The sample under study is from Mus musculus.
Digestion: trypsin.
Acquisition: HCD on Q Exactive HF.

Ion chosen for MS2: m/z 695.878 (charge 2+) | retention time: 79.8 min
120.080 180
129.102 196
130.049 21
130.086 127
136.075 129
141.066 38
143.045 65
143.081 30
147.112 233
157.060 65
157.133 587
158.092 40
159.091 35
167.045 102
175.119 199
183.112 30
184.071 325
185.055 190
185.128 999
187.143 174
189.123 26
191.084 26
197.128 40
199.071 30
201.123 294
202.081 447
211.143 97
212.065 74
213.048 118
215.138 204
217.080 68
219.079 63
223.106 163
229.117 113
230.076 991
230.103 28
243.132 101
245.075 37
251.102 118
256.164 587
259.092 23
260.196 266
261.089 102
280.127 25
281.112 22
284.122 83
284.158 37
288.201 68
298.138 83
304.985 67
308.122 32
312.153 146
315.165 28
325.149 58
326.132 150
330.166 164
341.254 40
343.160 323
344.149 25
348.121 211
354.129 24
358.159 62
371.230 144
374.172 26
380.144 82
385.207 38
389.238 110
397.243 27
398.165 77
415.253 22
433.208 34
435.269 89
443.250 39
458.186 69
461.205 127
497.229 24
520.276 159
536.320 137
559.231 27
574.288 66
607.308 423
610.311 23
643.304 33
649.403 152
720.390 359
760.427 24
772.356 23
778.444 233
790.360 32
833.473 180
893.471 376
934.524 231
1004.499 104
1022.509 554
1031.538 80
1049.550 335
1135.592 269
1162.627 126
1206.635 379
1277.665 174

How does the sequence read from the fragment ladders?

The precursor m/z of 695.878 at charge 2+ translates to a neutral mass of 1389.741 Da.

y ions: C-terminus first, starting mass water plus a proton (19.018):
y1 175.119: +156.101 = R
y2 288.201: +113.082 = L/I
y3 435.269: +147.068 = F
y4 536.320: +101.051 = T
y5 649.403: +113.083 = L/I
y6 778.444: +129.041 = E
y7 893.471: +115.027 = D
y8 1022.509: +129.038 = E
y9 1135.592: +113.083 = L/I
y10 1206.635: +71.043 = A
y11 1277.665: +71.030 = A
Mass difference, last y ion to MH+: 113.08 = L/I

The b series goes from the N-terminus, and its starting value is a proton (1.007):
b2 185.128: +184.121 = maybe A + L/I; order not shown
b3 256.164: +71.036 = A

Matched to IAALEDELTFLR, 1389.750 Da calc. Caveat: nothing in these steps tells L from I.

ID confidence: 99%
Labelled peaks:
- 175.12: y1
- 288.20: y2
- 435.27: y3
- 536.32: y4
- 649.40: y5
- 778.44: y6
- 893.47: y7
- 1022.51: y8
- 1135.59: y9
- 1206.64: y10
- 1277.67: y11
- 185.13: b2
- 256.16: b3
- 158.09: y1-NH3
- 760.43: y6-H2O
- 1004.50: y8-H2O
- 157.13: a2
- 358.16: LED internal
- 385.21: AALE internal
- 120.08: imm(F)